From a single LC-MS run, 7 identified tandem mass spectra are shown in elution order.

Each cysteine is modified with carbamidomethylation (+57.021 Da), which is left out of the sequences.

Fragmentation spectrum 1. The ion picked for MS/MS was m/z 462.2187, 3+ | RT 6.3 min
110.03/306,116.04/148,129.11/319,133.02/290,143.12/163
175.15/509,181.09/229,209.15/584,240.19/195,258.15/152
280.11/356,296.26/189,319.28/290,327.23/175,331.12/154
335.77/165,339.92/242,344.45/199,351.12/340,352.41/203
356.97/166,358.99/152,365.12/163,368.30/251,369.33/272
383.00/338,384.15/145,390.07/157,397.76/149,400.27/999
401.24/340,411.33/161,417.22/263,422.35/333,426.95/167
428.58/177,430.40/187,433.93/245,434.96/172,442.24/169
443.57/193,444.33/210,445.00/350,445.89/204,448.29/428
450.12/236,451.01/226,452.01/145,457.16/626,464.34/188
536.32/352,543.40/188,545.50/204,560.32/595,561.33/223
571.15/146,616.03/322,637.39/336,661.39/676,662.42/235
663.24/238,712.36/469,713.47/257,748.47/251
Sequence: AHAAANTSTCPQR
Match probability: 0.99
Formula: C54H89N21O20S
Mass error: +2.1 ppm
Protein match: Uncharacterized protein (TGME49_201760, A0A125YUC9)
Organism: Toxoplasma gondii
Annotated peaks:
110.03/306 <imm H>,116.04/148 <?>,129.11/319 <?>,133.02/290 <?>,143.12/163 <?>
175.15/509 <y1>,181.09/229 <?>,209.15/584 <b2>,240.19/195 <?>,258.15/152 <?>
280.11/356 <b3>,296.26/189 <?>,319.28/290 <b7++>,327.23/175 <?>,331.12/154 <?>
335.77/165 <?>,339.92/242 <?>,344.45/199 <?>,351.12/340 <b4>,352.41/203 <?>
356.97/166 <?>,358.99/152 <?>,365.12/163 <?>,368.30/251 <?>,369.33/272 <?>
383.00/338 <?>,384.15/145 <?>,390.07/157 <?>,397.76/149 <?>,400.27/999 <y3>
401.24/340 <y3 iso1>,411.33/161 <?>,417.22/263 <?>,422.35/333 <b5>,426.95/167 <?>
428.58/177 <?>,430.40/187 <?>,433.93/245 <?>,434.96/172 <?>,442.24/169 <?>
443.57/193 <?>,444.33/210 <?>,445.00/350 <?>,445.89/204 <?>,448.29/428 <?>
450.12/236 <?>,451.01/226 <?>,452.01/145 <?>,457.16/626 <?>,464.34/188 <?>
536.32/352 <b6>,543.40/188 <?>,545.50/204 <?>,560.32/595 <y4>,561.33/223 <y4 iso1>
571.15/146 <?>,616.03/322 <?>,637.39/336 <b7>,661.39/676 <y5>,662.42/235 <y5 iso1>
663.24/238 <?>,712.36/469 <?>,713.47/257 <?>,748.47/251 <y6>

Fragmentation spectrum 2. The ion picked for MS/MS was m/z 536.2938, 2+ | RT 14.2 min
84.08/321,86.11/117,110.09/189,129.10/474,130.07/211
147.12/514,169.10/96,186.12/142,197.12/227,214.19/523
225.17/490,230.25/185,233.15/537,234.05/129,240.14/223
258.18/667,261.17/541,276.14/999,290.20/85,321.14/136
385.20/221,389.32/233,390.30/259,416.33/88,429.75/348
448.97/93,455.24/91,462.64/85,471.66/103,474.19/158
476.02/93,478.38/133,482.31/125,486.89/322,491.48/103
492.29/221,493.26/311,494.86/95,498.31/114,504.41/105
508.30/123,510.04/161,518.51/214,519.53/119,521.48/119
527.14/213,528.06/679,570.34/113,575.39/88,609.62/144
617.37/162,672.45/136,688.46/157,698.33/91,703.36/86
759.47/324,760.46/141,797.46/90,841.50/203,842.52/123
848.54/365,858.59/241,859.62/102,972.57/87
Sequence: VNVSHTISSK
Match probability: 0.99
Formula: C45H78N14O16
Mass error: +1.0 ppm
Protein match: Serine protease (TGME49_290840, S8F082)
Organism: Toxoplasma gondii
Annotated peaks:
84.08/321 <?>,86.11/117 <imm L/I>,110.09/189 <imm H>,129.10/474 <y1-H2O>,130.07/211 <?>
147.12/514 <y1>,169.10/96 <?>,186.12/142 <a2>,197.12/227 <b2-NH3>,214.19/523 <b2>
225.17/490 <?>,230.25/185 <?>,233.15/537 <?>,234.05/129 <?>,240.14/223 <?>
258.18/667 <?>,261.17/541 <?>,276.14/999 <?>,290.20/85 <?>,321.14/136 <y3>
385.20/221 <?>,389.32/233 <?>,390.30/259 <?>,416.33/88 <y4-H2O>,429.75/348 <y8++>
448.97/93 <?>,455.24/91 <?>,462.64/85 <?>,471.66/103 <?>,474.19/158 <?>
476.02/93 <?>,478.38/133 <?>,482.31/125 <?>,486.89/322 <y9++>,491.48/103 <?>
492.29/221 <?>,493.26/311 <?>,494.86/95 <?>,498.31/114 <?>,504.41/105 <?>
508.30/123 <?>,510.04/161 <?>,518.51/214 <?>,519.53/119 <?>,521.48/119 <?>
527.14/213 <?>,528.06/679 <?>,570.34/113 <?>,575.39/88 <?>,609.62/144 <?>
617.37/162 <?>,672.45/136 <y6>,688.46/157 <?>,698.33/91 <?>,703.36/86 <?>
759.47/324 <y7>,760.46/141 <y7 iso1>,797.46/90 <?>,841.50/203 <y8-NH3>,842.52/123 <y8-NH3 iso1>
848.54/365 <?>,858.59/241 <y8>,859.62/102 <y8 iso1>,972.57/87 <y9>

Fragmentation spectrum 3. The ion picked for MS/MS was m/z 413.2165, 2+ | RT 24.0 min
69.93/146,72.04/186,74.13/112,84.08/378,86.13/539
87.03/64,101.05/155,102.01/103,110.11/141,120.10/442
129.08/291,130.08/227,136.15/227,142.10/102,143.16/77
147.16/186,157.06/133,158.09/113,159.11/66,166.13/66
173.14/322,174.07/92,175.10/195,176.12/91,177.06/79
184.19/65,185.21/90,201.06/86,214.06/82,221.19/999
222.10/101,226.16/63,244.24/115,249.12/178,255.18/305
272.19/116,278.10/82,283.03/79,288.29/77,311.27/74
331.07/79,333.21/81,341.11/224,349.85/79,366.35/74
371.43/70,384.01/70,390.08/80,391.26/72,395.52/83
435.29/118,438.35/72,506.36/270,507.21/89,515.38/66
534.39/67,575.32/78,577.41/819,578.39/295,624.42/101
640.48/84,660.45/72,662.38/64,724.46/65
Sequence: TFAAYPR
Match probability: 0.99
Formula: C39H56N10O10
Mass error: +0.4 ppm
Protein match: Longevity-assurance protein (LAG1) domain-containing protein (TGME49_283710, A0A125YW34)
Organism: Toxoplasma gondii
Annotated peaks:
69.93/146 <?>,72.04/186 <?>,74.13/112 <a1>,84.08/378 <?>,86.13/539 <?>
87.03/64 <?>,101.05/155 <?>,102.01/103 <?>,110.11/141 <?>,120.10/442 <imm F>
129.08/291 <?>,130.08/227 <?>,136.15/227 <imm Y>,142.10/102 <?>,143.16/77 <?>
147.16/186 <?>,157.06/133 <y1-H2O>,158.09/113 <?>,159.11/66 <?>,166.13/66 <?>
173.14/322 <?>,174.07/92 <?>,175.10/195 <y1>,176.12/91 <?>,177.06/79 <?>
184.19/65 <?>,185.21/90 <?>,201.06/86 <?>,214.06/82 <?>,221.19/999 <a2>
222.10/101 <?>,226.16/63 <?>,244.24/115 <?>,249.12/178 <b2>,255.18/305 <y2-NH3>
272.19/116 <y2>,278.10/82 <?>,283.03/79 <?>,288.29/77 <?>,311.27/74 <?>
331.07/79 <?>,333.21/81 <?>,341.11/224 <?>,349.85/79 <?>,366.35/74 <?>
371.43/70 <?>,384.01/70 <?>,390.08/80 <?>,391.26/72 <b4>,395.52/83 <?>
435.29/118 <y3>,438.35/72 <?>,506.36/270 <y4>,507.21/89 <y4 iso1>,515.38/66 <?>
534.39/67 <?>,575.32/78 <?>,577.41/819 <y5>,578.39/295 <y5 iso1>,624.42/101 <?>
640.48/84 <?>,660.45/72 <?>,662.38/64 <?>,724.46/65 <y6>

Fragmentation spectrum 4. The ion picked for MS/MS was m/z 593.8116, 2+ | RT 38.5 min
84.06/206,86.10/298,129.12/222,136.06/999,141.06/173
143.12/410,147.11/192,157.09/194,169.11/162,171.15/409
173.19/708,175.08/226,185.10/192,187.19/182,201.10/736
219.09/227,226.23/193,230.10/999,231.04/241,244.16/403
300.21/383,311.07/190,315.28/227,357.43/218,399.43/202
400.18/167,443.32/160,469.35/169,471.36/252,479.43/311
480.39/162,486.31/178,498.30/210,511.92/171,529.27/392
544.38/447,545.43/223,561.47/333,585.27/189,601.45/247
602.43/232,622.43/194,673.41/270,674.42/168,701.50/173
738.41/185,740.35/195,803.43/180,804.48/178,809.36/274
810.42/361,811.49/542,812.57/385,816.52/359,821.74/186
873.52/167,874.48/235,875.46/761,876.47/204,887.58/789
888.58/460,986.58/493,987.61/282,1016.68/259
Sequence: VAEGEVMGAVPK
Match probability: 0.99
Formula: C51H87N13O17S
Mass error: +1.9 ppm
Protein match: Poly(ADP-ribose) polymerase and DNA-Ligase Zn-finger region domain-containing protein (TGME49_293510, A0A125YUF2)
Organism: Toxoplasma gondii
Annotated peaks:
84.06/206 <?>,86.10/298 <?>,129.12/222 <y1-H2O>,136.06/999 <?>,141.06/173 <?>
143.12/410 <a2>,147.11/192 <y1>,157.09/194 <?>,169.11/162 <?>,171.15/409 <b2>
173.19/708 <?>,175.08/226 <?>,185.10/192 <?>,187.19/182 <?>,201.10/736 <?>
219.09/227 <?>,226.23/193 <y2-H2O>,230.10/999 <?>,231.04/241 <?>,244.16/403 <y2>
300.21/383 <b3>,311.07/190 <?>,315.28/227 <?>,357.43/218 <?>,399.43/202 <?>
400.18/167 <?>,443.32/160 <?>,469.35/169 <?>,471.36/252 <y5>,479.43/311 <?>
480.39/162 <?>,486.31/178 <b5>,498.30/210 <?>,511.92/171 <?>,529.27/392 <?>
544.38/447 <y11++>,545.43/223 <?>,561.47/333 <?>,585.27/189 <?>,601.45/247 <?>
602.43/232 <?>,622.43/194 <?>,673.41/270 <?>,674.42/168 <?>,701.50/173 <y7>
738.41/185 <?>,740.35/195 <?>,803.43/180 <?>,804.48/178 <?>,809.36/274 <?>
810.42/361 <?>,811.49/542 <?>,812.57/385 <?>,816.52/359 <?>,821.74/186 <?>
873.52/167 <?>,874.48/235 <?>,875.46/761 <?>,876.47/204 <?>,887.58/789 <y9>
888.58/460 <y9 iso1>,986.58/493 <?>,987.61/282 <?>,1016.68/259 <y10>

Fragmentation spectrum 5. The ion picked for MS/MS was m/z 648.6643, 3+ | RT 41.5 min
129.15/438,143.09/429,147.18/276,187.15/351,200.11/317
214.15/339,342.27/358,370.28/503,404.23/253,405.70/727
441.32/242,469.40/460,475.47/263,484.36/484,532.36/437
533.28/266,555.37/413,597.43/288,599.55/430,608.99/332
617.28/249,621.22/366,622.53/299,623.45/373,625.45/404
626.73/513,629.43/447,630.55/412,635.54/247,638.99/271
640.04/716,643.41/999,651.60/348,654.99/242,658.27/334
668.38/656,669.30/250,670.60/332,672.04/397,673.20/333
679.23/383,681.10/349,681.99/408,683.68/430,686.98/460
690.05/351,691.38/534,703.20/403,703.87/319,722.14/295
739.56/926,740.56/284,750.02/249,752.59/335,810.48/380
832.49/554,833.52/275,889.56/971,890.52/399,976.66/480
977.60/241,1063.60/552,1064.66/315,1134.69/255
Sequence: AAAQAAALAAASSGGQDGAASVK
Match probability: 0.99
Formula: C79H134N26O31
Mass error: +0.1 ppm
Protein match: AP2 domain transcription factor AP2X-7 (AP2X7, S8GDK2)
Organism: Toxoplasma gondii
Annotated peaks:
129.15/438 <y1-H2O>,143.09/429 <b2>,147.18/276 <y1>,187.15/351 <?>,200.11/317 <?>
214.15/339 <b3>,342.27/358 <b4>,370.28/503 <?>,404.23/253 <y4>,405.70/727 <?>
441.32/242 <b11++>,469.40/460 <?>,475.47/263 <y5>,484.36/484 <b6>,532.36/437 <y6>
533.28/266 <?>,555.37/413 <b7>,597.43/288 <?>,599.55/430 <?>,608.99/332 <?>
617.28/249 <?>,621.22/366 <?>,622.53/299 <?>,623.45/373 <?>,625.45/404 <?>
626.73/513 <?>,629.43/447 <?>,630.55/412 <?>,635.54/247 <?>,638.99/271 <y15++>
640.04/716 <?>,643.41/999 <?>,651.60/348 <?>,654.99/242 <?>,658.27/334 <?>
668.38/656 <b8>,669.30/250 <b8 iso1>,670.60/332 <?>,672.04/397 <?>,673.20/333 <?>
679.23/383 <?>,681.10/349 <?>,681.99/408 <?>,683.68/430 <?>,686.98/460 <?>
690.05/351 <?>,691.38/534 <?>,703.20/403 <?>,703.87/319 <?>,722.14/295 <y17-H2O++>
739.56/926 <b9>,740.56/284 <b9 iso1>,750.02/249 <?>,752.59/335 <?>,810.48/380 <b10>
832.49/554 <y9>,833.52/275 <y9 iso1>,889.56/971 <y10>,890.52/399 <y10 iso1>,976.66/480 <y11>
977.60/241 <y11 iso1>,1063.60/552 <y12>,1064.66/315 <y12 iso1>,1134.69/255 <y13>

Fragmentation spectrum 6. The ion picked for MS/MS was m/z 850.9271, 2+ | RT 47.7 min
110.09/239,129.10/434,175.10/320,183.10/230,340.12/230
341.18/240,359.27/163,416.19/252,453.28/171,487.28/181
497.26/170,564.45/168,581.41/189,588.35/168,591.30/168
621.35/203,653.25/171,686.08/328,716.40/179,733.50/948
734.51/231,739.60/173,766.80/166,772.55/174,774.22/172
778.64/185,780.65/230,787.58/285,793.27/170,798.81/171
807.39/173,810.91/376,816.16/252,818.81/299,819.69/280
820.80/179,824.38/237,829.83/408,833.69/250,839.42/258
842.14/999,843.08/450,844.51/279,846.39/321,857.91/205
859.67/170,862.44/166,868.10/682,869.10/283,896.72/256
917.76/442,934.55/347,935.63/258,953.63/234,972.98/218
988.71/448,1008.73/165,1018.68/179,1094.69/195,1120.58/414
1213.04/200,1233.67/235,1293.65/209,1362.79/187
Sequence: KPLELWGCEASAPSR
Match probability: 0.99
Formula: C74H117N21O23S
Mass error: +2.6 ppm
Protein match: Glutathione s-transferase, n-terminal domain containing protein (TGME49_306030, A0A125YIG5)
Organism: Toxoplasma gondii
Annotated peaks:
110.09/239 <?>,129.10/434 <?>,175.10/320 <y1>,183.10/230 <?>,340.12/230 <?>
341.18/240 <y3-H2O>,359.27/163 <y3>,416.19/252 <?>,453.28/171 <?>,487.28/181 <?>
497.26/170 <?>,564.45/168 <b5-NH3>,581.41/189 <b5>,588.35/168 <y6>,591.30/168 <?>
621.35/203 <?>,653.25/171 <?>,686.08/328 <?>,716.40/179 <?>,733.50/948 <?>
734.51/231 <?>,739.60/173 <a6>,766.80/166 <?>,772.55/174 <?>,774.22/172 <?>
778.64/185 <?>,780.65/230 <?>,787.58/285 <?>,793.27/170 <?>,798.81/171 <?>
807.39/173 <b7-NH3>,810.91/376 <?>,816.16/252 <?>,818.81/299 <?>,819.69/280 <?>
820.80/179 <?>,824.38/237 <b7>,829.83/408 <?>,833.69/250 <?>,839.42/258 <?>
842.14/999 <precursor-H2O++>,843.08/450 <?>,844.51/279 <?>,846.39/321 <?>,857.91/205 <?>
859.67/170 <?>,862.44/166 <?>,868.10/682 <?>,869.10/283 <?>,896.72/256 <?>
917.76/442 <?>,934.55/347 <y9>,935.63/258 <y9 iso1>,953.63/234 <?>,972.98/218 <?>
988.71/448 <?>,1008.73/165 <?>,1018.68/179 <?>,1094.69/195 <?>,1120.58/414 <y10>
1213.04/200 <?>,1233.67/235 <y11>,1293.65/209 <?>,1362.79/187 <y12>

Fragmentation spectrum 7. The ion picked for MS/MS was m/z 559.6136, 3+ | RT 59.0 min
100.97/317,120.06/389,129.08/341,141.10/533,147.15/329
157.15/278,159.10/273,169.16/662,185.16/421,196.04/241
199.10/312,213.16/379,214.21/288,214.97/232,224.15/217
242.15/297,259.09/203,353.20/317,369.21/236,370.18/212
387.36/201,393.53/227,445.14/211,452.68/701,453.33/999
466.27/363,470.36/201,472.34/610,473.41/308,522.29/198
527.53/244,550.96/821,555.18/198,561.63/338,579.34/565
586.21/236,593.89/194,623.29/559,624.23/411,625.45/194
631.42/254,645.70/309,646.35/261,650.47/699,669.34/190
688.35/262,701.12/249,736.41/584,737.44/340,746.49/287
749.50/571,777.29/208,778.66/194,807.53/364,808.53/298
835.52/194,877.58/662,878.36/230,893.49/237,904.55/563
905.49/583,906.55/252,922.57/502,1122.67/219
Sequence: EEQPASLSFAFHSVK
Match probability: 0.99
Formula: C76H113N19O24
Mass error: -1.0 ppm
Protein match: Peptidase family c78 protein (TGME49_216020, A0A125YI57)
Organism: Toxoplasma gondii
Annotated peaks:
100.97/317 <?>,120.06/389 <imm F>,129.08/341 <y1-H2O>,141.10/533 <?>,147.15/329 <y1>
157.15/278 <?>,159.10/273 <?>,169.16/662 <?>,185.16/421 <?>,196.04/241 <?>
199.10/312 <?>,213.16/379 <?>,214.21/288 <?>,214.97/232 <?>,224.15/217 <?>
242.15/297 <?>,259.09/203 <b2>,353.20/317 <?>,369.21/236 <?>,370.18/212 <?>
387.36/201 <?>,393.53/227 <?>,445.14/211 <?>,452.68/701 <?>,453.33/999 <?>
466.27/363 <?>,470.36/201 <y4>,472.34/610 <?>,473.41/308 <?>,522.29/198 <?>
527.53/244 <?>,550.96/821 <?>,555.18/198 <b5>,561.63/338 <y10++>,579.34/565 <?>
586.21/236 <?>,593.89/194 <?>,623.29/559 <?>,624.23/411 <?>,625.45/194 <?>
631.42/254 <?>,645.70/309 <y12++>,646.35/261 <?>,650.47/699 <?>,669.34/190 <?>
688.35/262 <y6>,701.12/249 <y13-H2O++>,736.41/584 <?>,737.44/340 <?>,746.49/287 <?>
749.50/571 <?>,777.29/208 <?>,778.66/194 <?>,807.53/364 <?>,808.53/298 <?>
835.52/194 <y7>,877.58/662 <?>,878.36/230 <?>,893.49/237 <?>,904.55/563 <?>
905.49/583 <?>,906.55/252 <?>,922.57/502 <y8>,1122.67/219 <y10>

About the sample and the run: Sample from Toxoplasma gondii. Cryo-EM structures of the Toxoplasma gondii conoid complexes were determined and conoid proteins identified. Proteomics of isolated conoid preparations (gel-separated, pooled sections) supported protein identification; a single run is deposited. Peptides were produced with trypsin as the protease. Instrument used: Orbitrap Eclipse. The fragment scans are low resolution (about ±0.5 m/z).